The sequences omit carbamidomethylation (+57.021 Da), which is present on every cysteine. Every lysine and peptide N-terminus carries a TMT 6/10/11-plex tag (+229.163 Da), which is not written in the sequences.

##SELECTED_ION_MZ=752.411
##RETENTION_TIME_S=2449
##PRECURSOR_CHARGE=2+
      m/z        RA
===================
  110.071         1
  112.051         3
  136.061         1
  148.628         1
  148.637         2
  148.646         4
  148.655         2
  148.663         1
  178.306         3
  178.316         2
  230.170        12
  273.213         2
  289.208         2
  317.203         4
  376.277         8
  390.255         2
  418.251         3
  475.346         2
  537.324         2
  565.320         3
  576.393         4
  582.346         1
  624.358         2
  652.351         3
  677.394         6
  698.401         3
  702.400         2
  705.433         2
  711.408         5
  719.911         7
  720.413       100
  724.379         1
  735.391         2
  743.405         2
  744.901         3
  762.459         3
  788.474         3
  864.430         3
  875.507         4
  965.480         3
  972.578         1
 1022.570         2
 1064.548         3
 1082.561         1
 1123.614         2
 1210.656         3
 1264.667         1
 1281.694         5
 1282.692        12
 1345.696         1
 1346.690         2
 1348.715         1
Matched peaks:
376.277 y1 +K
475.346 y2 +V
576.393 y3 +T
705.433 y4 +E
317.203 b1 +S
418.251 b2 +T
565.320 b3 +F
652.351 b4 +S
788.474 y5-CH4SO
875.507 y6-CH4SO
1022.570 y7-CH4SO
735.391 b5-CH4SO
864.430 b6-CH4SO
965.480 b7-CH4SO
1064.548 b8-CH4SO
289.208 a1
390.255 a2
537.324 a3
624.358 a4
720.413 prec-CH4SO 2+
743.405 prec-H2O 2+
230.170 intact tag
Best match: STFSM(+15.99)ETVK
Assignment confidence: highly likely, 90%
Runners-up: none found
Modifications: oxidation on M5; Theoretical neutral mass: 1502.8056 Da; Matched intensity: 67%; Cleavages seen: 8 of 8; Taxon: Arabidopsis thaliana; Observed mass: 1502.807 Da; Order taken from the database: none

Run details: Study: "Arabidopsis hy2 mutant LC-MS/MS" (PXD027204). Sample: Arabidopsis thaliana. Conditions of this sample: strain: Col-4; material: seedlings; genotype: wild type; medium: half-strength Murashige and Skoog, 1% sucrose, agar; fraction: 5. Digestion: trypsin. Acquisition details: instrument Orbitrap Fusion Lumos, fragmentation HCD.